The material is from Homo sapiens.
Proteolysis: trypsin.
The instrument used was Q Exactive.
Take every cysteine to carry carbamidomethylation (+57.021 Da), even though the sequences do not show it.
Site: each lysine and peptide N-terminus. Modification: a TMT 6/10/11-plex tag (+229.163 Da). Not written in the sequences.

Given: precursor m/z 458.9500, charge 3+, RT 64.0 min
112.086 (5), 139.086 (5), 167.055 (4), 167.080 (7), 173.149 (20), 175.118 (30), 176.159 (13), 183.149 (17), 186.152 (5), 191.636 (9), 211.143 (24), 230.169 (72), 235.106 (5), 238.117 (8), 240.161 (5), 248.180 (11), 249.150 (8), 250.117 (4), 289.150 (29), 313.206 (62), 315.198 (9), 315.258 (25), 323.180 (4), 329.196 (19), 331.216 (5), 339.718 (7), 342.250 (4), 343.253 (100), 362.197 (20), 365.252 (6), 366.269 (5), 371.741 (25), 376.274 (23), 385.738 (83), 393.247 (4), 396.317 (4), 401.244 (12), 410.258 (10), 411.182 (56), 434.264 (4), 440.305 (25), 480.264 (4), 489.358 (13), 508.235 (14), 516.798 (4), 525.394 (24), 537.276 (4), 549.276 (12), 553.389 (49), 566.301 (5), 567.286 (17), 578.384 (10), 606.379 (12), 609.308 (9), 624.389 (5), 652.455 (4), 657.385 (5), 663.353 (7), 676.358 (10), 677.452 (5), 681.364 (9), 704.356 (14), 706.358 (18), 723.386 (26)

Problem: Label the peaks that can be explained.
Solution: {"112.086": "immonium R-NH3", "175.118": "y1+", "230.169": "intact tag", "315.258": "a1+", "343.253": "b1+", "440.305": "b2+", "516.798": "y9++", "525.394": "a3+", "553.389": "b3+", "652.455": "b4+"}

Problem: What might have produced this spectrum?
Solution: LPLVGQYSLR 0.95

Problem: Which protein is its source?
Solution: Cyclin-dependent kinase 10 (CDK10, Q15131), residues 269 to 278.

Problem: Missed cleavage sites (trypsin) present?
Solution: No.

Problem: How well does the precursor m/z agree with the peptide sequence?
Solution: The error is +3.5 ppm, given a calculated m/z of 458.9484.